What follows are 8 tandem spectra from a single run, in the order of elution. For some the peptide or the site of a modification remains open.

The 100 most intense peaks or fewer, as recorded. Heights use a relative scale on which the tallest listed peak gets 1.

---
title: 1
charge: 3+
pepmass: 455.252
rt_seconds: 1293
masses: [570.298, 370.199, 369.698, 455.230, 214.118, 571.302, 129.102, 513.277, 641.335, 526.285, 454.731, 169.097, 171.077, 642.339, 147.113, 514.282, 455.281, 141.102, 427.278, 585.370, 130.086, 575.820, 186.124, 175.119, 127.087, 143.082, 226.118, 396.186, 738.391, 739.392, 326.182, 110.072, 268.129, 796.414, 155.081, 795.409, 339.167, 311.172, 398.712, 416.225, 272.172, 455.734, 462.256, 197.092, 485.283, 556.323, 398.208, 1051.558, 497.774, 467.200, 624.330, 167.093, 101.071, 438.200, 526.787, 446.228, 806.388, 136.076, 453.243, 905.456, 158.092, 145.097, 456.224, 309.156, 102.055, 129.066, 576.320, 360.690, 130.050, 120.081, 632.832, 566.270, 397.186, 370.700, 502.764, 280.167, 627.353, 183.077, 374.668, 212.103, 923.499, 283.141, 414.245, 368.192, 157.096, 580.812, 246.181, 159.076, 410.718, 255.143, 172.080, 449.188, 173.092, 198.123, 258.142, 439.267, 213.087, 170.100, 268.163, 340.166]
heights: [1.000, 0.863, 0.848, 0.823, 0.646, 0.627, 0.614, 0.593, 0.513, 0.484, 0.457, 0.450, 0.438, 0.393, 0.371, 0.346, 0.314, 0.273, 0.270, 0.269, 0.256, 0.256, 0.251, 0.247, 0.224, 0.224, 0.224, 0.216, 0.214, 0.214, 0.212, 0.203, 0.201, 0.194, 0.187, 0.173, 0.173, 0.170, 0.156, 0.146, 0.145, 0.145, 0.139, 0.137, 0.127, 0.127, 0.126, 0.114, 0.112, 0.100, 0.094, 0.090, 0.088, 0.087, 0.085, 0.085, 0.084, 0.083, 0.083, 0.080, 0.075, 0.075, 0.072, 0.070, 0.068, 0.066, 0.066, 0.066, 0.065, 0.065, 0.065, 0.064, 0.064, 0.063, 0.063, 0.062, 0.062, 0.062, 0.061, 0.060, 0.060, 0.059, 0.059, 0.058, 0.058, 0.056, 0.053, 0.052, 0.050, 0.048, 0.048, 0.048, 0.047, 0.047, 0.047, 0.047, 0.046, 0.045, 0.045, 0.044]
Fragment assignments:
mz,ion
214.12,b2
129.10,y1-18
526.29,y10^2
147.11,y1
585.37,y5
130.09,y1-17
575.82,y11^2
186.12,a2
110.07,imm H
462.26,y8^2
197.09,b2-17
1051.56,y10
497.77,y9^2
624.33,y12-17^2
526.79,y10^2 iso1
576.32,y11^2 iso1
923.50,y8
246.18,y2
439.27,int PNKV
Match: VNVGAGSH(+57.02)PNKVK
Estimated probability: 90%
Monoisotopic mass: 1362.7368 Da
Intensity explained: 22%
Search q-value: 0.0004
Source protein: Filamin-A (Flna, Q8BTM8)
Measured neutral mass: 1362.734 Da

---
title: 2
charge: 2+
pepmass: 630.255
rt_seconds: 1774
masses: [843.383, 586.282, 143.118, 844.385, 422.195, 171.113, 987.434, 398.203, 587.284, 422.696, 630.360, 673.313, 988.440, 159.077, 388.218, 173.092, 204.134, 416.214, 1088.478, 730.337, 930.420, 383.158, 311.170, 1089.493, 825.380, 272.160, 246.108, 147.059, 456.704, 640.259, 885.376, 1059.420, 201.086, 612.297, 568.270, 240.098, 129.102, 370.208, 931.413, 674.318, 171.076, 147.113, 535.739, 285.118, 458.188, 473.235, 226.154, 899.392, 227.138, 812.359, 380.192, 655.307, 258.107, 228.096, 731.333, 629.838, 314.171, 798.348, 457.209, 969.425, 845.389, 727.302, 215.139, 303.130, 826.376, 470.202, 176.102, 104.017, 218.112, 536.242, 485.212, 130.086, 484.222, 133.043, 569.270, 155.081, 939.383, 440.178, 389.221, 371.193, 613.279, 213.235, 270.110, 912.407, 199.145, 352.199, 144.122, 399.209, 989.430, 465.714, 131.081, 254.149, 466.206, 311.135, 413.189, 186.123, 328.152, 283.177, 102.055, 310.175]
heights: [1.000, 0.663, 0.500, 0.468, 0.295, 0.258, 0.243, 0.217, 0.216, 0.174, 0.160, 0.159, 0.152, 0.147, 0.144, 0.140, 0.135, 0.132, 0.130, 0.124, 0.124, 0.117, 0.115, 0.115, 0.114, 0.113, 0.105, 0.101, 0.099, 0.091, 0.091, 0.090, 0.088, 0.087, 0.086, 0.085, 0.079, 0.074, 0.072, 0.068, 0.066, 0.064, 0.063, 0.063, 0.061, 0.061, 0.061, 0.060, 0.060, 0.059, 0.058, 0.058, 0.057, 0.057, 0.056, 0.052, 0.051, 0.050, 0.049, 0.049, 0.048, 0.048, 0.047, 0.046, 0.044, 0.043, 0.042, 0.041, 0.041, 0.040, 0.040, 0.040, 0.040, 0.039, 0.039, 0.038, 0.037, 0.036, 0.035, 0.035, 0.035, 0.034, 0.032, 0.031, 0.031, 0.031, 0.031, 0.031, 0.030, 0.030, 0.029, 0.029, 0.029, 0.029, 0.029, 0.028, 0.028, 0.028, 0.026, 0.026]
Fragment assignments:
mz,ion
173.09,a2
1059.42,y8
201.09,b2
129.10,y1-18
147.11,y1
899.39,y7
812.36,y6
470.20,y3
130.09,y1-17
133.04,imm C(cam)
102.06,imm E
310.18,y2
Match: AEC(+57.02)SAE(+14.02)QC(+57.02)YK
Estimated probability: 35%
Measured neutral mass: 1258.495 Da

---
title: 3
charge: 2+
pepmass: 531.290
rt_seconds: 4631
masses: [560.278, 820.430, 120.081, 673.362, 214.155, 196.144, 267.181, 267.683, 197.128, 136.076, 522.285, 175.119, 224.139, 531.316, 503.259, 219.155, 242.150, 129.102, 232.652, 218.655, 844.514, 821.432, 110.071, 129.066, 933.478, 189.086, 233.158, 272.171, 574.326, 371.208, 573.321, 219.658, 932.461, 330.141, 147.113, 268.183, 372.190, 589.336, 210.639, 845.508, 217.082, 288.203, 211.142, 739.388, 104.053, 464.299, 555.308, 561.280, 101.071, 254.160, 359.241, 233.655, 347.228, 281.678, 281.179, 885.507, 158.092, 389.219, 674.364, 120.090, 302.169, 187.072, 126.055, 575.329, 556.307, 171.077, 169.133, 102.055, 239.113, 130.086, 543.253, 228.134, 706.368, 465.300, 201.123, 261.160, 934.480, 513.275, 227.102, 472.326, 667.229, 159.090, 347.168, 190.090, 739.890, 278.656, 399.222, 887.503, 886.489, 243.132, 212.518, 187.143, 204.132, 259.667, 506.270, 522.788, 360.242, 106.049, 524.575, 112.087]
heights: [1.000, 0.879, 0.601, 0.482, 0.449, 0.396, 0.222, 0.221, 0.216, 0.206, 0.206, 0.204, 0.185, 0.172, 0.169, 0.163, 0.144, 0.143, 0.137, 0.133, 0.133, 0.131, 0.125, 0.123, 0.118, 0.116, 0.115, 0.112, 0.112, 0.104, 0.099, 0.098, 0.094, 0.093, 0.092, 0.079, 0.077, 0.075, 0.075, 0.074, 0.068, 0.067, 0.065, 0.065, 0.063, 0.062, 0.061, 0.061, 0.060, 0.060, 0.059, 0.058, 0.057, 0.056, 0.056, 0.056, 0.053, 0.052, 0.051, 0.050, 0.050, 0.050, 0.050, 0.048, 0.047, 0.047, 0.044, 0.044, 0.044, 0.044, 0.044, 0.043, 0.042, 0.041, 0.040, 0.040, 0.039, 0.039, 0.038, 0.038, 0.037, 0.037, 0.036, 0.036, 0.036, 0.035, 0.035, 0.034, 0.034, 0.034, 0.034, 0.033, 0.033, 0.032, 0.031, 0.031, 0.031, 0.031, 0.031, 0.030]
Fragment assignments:
mz,ion
560.28,y5
820.43,y7
120.08,imm F
673.36,y6
214.16,a2
522.29,prec-18^2
175.12,y1
224.14,b2-18
503.26,y4
242.15,b2
821.43,y7 iso1
371.21,b3-18
330.14,y2-17
372.19,b3-17
561.28,y5 iso1
101.07,a1
158.09,y1-17
389.22,b3
674.36,y6 iso1
543.25,y5-17
228.13,int LGG
261.16,int IF
347.17,y2
522.79,prec-18^2 iso1
112.09,imm R-17
Match: QIFLGGVD(+57.02)R
Estimated probability: 90%
Monoisotopic mass: 1060.5665 Da
Intensity explained: 47%
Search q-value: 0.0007
Source protein: ADP/ATP translocase 1 (Slc25a4, P48962)
Measured neutral mass: 1060.565 Da

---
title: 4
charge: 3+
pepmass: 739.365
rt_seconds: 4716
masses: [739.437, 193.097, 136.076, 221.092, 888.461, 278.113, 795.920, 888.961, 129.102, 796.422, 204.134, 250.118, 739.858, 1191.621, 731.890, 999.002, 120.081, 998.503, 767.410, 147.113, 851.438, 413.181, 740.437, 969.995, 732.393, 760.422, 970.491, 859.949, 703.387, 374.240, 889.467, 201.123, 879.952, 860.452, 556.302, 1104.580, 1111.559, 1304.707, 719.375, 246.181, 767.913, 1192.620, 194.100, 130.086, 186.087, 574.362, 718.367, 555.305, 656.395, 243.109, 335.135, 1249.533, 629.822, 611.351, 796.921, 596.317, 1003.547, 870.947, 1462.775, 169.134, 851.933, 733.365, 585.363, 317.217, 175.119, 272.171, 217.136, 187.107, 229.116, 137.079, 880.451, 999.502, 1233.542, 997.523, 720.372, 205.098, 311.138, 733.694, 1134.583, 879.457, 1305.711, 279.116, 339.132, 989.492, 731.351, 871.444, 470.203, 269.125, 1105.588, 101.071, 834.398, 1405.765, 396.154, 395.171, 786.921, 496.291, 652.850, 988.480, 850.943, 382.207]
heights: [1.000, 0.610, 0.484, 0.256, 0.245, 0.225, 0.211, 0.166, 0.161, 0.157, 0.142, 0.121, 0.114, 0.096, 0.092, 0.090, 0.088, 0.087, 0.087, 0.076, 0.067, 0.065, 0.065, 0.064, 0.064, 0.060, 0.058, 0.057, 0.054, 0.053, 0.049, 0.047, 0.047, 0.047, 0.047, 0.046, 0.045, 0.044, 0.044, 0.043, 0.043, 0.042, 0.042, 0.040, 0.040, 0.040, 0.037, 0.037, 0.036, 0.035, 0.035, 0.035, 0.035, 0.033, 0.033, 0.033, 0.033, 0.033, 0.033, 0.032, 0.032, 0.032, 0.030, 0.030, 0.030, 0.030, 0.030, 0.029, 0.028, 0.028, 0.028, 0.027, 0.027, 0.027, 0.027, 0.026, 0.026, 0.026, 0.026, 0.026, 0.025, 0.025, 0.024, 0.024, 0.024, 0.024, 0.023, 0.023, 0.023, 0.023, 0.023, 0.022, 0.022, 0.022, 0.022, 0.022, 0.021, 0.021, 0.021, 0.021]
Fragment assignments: none made
Match: none found
Measured neutral mass: 2215.073 Da

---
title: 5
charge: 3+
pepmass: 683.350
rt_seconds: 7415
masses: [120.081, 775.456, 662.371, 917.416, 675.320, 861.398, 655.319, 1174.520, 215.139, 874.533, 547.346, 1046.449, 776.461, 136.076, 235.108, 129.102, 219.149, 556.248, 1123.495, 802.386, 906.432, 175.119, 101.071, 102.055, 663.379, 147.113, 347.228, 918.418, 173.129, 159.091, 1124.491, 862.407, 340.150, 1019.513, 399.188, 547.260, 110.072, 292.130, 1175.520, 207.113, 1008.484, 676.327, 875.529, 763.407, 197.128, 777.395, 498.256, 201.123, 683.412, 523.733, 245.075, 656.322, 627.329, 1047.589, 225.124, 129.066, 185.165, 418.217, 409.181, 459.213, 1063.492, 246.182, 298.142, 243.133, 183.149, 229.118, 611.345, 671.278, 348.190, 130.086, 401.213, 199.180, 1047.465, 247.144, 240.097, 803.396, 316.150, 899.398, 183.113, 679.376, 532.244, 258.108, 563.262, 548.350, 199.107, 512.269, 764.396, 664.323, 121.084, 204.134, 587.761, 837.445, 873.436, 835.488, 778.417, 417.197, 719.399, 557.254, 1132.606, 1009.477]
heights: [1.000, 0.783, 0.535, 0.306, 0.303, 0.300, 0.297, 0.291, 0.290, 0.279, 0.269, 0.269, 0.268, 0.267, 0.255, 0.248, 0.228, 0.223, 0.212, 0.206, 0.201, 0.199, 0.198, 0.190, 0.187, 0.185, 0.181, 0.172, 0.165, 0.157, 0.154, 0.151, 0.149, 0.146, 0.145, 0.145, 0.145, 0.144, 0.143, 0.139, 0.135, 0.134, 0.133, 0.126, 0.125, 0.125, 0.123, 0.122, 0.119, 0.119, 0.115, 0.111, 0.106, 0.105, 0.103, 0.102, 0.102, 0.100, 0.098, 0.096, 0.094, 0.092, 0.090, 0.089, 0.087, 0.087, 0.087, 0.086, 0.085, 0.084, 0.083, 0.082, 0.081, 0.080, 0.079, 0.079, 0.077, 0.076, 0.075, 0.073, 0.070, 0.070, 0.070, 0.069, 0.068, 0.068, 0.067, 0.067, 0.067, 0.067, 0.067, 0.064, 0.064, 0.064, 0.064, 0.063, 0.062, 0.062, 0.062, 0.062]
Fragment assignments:
mz,ion
120.08,imm F
775.46,y7
662.37,y6
917.42,b7
655.32,b5
1174.52,b9
215.14,int LT
874.53,y8
547.35,y5
1046.45,b8
776.46,y7 iso1
129.10,y1-18
219.15,a2
556.25,b4
802.39,b6
101.07,imm Q
102.06,imm E
663.38,y6 iso1
147.11,y1
347.23,y3
918.42,b7 iso1
173.13,int SL-28
110.07,imm H
1175.52,b9 iso1
875.53,y8 iso1
197.13,int LT-18
201.12,int SL
523.73,b8^2
245.08,int DE
656.32,b5 iso1
409.18,int VDH(+57.02)
459.21,b7^2
246.18,y2
229.12,int ID
130.09,y1-17
247.14,b2
240.10,int EQ-18
803.40,b6 iso1
316.15,int IDS
899.40,b7-18
183.11,int SL-18
258.11,int EQ
548.35,y5 iso1
121.08,imm F iso1
587.76,b9^2
417.20,int DSLT
557.25,b4 iso1
Match: FVDH(+57.02)VFDEQVIDSLTVK
Estimated probability: 50%
Other candidates: FVD(+57.02)HVFDEQVIDSLTVK - 20%
These differ only in where the modification sits.
Measured neutral mass: 2047.028 Da

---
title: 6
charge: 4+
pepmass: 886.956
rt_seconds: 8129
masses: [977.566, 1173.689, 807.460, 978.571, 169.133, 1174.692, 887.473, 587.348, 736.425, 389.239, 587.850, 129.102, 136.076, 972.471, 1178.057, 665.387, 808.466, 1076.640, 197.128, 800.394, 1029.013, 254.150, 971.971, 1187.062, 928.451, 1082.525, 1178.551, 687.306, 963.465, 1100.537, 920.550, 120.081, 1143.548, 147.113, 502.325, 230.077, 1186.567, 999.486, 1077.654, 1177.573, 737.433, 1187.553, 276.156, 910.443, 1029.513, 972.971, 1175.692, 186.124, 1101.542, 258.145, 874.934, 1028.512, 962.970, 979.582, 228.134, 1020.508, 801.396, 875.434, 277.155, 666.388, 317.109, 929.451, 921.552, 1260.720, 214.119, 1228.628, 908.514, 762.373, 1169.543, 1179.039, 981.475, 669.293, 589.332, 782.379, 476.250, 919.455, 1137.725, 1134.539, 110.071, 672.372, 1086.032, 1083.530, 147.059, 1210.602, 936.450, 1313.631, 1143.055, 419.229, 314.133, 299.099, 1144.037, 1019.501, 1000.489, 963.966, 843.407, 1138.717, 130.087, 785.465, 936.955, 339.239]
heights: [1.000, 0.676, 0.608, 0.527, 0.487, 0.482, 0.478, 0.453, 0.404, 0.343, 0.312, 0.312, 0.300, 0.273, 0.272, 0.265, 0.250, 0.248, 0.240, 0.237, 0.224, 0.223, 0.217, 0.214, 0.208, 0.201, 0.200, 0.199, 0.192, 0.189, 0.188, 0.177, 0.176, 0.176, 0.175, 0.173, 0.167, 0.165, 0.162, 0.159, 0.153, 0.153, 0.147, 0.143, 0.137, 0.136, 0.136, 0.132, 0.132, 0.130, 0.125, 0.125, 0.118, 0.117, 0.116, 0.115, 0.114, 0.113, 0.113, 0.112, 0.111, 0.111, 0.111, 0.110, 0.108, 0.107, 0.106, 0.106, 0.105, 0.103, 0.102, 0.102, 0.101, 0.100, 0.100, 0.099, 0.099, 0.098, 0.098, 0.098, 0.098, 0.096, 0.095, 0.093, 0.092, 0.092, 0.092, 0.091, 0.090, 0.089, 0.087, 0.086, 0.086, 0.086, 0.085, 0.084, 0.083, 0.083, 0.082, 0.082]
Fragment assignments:
mz,ion
977.57,y9
1173.69,y11
807.46,y7
978.57,y9 iso1
169.13,int PV-28
1174.69,y11 iso1
587.35,y11^2
736.43,y6
389.24,y3
587.85,y11^2 iso1
129.10,y1-18
136.08,imm Y
972.47,b18^2 iso1
1178.06,b22-17^2
665.39,y5
808.47,y7 iso1
1076.64,y10
197.13,int PV
800.39,b7
1029.01,b19^2 iso1
254.15,int PVG
971.97,b18^2
1187.06,b22^2 iso1
928.45,b8
1082.53,b10-18
1178.55,b22-17^2 iso1
687.31,b6
963.47,b18-17^2
1100.54,b10
920.55,y8
1143.55,b21^2 iso1
147.11,y1
502.33,y4
230.08,int ND
1186.57,b22^2
999.49,b9
737.43,y6 iso1
1187.55,b22^2 iso2
276.16,y2
910.44,b8-18
1029.51,b19^2 iso2
972.97,b18^2 iso2
1175.69,y11 iso2
1101.54,b10 iso1
258.15,y2-18
1028.51,b19^2
962.97,b18-18^2
979.58,y9 iso2
228.13,int LN
801.40,b7 iso1
277.16,int YL
666.39,y5 iso1
317.11,int NDS
929.45,b8 iso1
921.55,y8 iso1
1260.72,y12
1228.63,b11
762.37,b21^3
981.48,b9-18
669.29,b6-18
782.38,b7-18
1134.54,b21-17^2
110.07,imm H
1083.53,b10-18 iso1
936.45,b17^2
1143.06,b21^2
419.23,int LAAY
314.13,int PDT
299.10,int NDS-18
1019.50,b19-18^2
1000.49,b9 iso1
963.97,b18-17^2 iso1
130.09,y1-17
936.96,b17^2 iso1
Match: ESGYLHIQATKPDTVGC(+71.04)ALNDSPVGLAAYILEK
Estimated probability: 65%
Measured neutral mass: 3543.795 Da

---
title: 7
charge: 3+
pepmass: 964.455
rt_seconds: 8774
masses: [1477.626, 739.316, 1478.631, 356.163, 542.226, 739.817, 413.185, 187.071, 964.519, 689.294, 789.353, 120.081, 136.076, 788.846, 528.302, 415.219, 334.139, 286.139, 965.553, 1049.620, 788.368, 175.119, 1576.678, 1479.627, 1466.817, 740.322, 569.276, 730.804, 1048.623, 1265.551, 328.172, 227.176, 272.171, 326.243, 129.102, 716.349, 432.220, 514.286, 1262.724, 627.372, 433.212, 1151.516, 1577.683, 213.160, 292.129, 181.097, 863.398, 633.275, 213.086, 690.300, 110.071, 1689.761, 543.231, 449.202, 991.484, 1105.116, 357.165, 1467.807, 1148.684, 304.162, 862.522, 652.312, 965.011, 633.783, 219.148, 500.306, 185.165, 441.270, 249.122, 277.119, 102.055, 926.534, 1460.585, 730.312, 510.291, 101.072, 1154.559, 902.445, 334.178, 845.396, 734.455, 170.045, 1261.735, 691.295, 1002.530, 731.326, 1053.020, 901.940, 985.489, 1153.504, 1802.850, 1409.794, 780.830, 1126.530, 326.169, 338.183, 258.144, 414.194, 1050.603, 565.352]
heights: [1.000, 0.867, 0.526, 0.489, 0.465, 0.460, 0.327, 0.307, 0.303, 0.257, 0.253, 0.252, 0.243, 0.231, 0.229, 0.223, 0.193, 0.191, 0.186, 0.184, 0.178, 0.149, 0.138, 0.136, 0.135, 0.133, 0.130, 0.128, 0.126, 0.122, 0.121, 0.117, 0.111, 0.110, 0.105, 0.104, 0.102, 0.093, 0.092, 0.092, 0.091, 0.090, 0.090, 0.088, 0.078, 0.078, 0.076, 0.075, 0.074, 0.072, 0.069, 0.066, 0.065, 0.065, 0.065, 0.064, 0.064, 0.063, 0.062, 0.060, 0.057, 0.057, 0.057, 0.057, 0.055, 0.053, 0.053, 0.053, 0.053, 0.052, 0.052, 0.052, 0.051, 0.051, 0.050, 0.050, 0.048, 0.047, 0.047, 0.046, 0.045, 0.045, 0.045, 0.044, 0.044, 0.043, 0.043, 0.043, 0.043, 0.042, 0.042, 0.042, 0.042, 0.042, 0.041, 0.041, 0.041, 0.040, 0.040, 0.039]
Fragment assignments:
mz,ion
1477.63,y11
739.32,y11^2
1478.63,y11 iso1
356.16,b3
542.23,b5
739.82,y11^2 iso1
413.19,b4
187.07,int GE
689.29,b6
789.35,y12^2 iso1
120.08,imm F
788.85,y12^2
415.22,int SDVL
334.14,int GEF
286.14,int VGE
788.37,b7
175.12,y1
1576.68,y12
1479.63,y11 iso2
740.32,y11^2 iso2
569.28,y4
730.80,y11-17^2
1265.55,y9
328.17,a3
227.18,int LL
326.24,int VLL
716.35,y5
432.22,y3
1151.52,y8
1577.68,y12 iso1
213.16,int LV
633.28,y9^2
213.09,int PD
690.30,b6 iso1
110.07,imm H
1689.76,y13
543.23,b5 iso1
449.20,int FVSD
991.48,y7
357.17,b3 iso1
304.16,y2
185.17,int LV-28
441.27,int DVLL
249.12,int EF-28
277.12,int EF
102.06,imm E
1460.59,y11-17
730.31,y11-18^2
101.07,imm Q
902.45,y14^2 iso1
334.18,int FVS
845.40,y13^2
901.94,y14^2
1802.85,y14
Match: C(+39.99)LVGEFVSDVLLVPDNC(+57.02)QFFHQER
Estimated probability: 70%
Measured neutral mass: 2890.343 Da

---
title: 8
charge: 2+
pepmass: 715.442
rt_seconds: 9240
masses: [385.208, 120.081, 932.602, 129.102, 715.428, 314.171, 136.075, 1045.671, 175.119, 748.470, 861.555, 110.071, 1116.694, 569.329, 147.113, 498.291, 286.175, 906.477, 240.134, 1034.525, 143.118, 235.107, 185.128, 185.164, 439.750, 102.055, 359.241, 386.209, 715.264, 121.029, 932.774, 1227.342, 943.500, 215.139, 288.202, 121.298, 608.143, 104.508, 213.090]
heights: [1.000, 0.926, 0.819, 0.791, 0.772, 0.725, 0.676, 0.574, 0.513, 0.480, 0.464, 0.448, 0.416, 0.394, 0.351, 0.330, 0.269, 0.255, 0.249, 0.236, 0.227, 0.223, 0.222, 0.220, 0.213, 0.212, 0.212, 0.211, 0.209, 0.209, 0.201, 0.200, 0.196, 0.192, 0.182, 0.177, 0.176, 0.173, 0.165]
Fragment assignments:
mz,ion
385.21,b4
314.17,b3
136.08,imm Y
1045.67,y9
175.12,y1
748.47,y6
861.56,y7
569.33,b6
498.29,b5
286.18,a3
185.13,int AL
102.06,a1
359.24,y3
386.21,b4 iso1
288.20,y2
Match: (+27.99)-TALALALYLLALR
Estimated probability: 85%
Monoisotopic mass: 1428.8704 Da
Intensity explained: 45%
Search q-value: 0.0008
Source protein: Endoplasmic reticulum metallopeptidase 1 (Ermp1, Q3UVK0)
Measured neutral mass: 1428.869 Da

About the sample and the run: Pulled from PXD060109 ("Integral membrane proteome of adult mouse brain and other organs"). The sample under study is from Mus musculus. Experimental condition: genotype: wild type; material: bladder; extract: integral membrane fraction (carbonate-extracted); time: adult. enzyme=trypsin.